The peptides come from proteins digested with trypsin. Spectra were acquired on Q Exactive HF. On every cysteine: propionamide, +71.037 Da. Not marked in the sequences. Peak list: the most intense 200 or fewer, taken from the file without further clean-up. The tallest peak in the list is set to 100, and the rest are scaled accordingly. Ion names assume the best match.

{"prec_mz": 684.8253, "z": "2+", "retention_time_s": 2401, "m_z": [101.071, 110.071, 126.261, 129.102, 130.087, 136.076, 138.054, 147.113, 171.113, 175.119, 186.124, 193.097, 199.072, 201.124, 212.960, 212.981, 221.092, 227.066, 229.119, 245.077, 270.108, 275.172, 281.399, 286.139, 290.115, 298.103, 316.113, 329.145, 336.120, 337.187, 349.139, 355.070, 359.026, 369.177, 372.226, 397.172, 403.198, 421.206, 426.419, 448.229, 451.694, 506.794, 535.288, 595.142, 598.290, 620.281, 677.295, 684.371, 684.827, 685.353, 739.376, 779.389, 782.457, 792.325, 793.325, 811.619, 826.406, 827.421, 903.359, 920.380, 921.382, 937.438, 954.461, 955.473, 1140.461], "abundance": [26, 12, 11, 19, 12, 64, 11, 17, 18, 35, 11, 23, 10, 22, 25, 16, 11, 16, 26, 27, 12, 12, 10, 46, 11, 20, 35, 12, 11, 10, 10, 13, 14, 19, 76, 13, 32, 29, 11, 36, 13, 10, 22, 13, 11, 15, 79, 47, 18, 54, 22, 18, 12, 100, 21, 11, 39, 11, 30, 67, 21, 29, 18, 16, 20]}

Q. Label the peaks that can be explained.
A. 147.113 = y1 +K; 275.172 = y2 +Q; 372.226 = y3 +P; 535.288 = y4 +Y; 739.376 = y6 +GF; 826.406 = y7 +S; 954.461 = y8 +Q; 245.077 = b2 +ED; 316.113 = b3 +A; 129.102 = y1-H2O; 130.087 = y1-NH3; 937.438 = y8-NH3; 227.066 = b2-H2O; 298.103 = b3-H2O; 397.172 = b4-H2O; 684.827 = precursor²⁺; 286.139 = int DAV; 101.071 = immonium Q; 136.076 = immonium Y; 955.473 = y8 isotope

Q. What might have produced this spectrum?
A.
#1 EDAVQSGFYPQK	very high

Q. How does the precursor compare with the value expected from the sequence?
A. That is an error of +0.2 ppm, since the calculated m/z is 684.8251.

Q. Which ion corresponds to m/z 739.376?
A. Assignment for m/z 739.376: y6, i.e. the last 6 residues (GFYPQK), charge 1+.

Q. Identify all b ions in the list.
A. b2 and b3.

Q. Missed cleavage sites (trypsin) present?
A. The peptide contains none.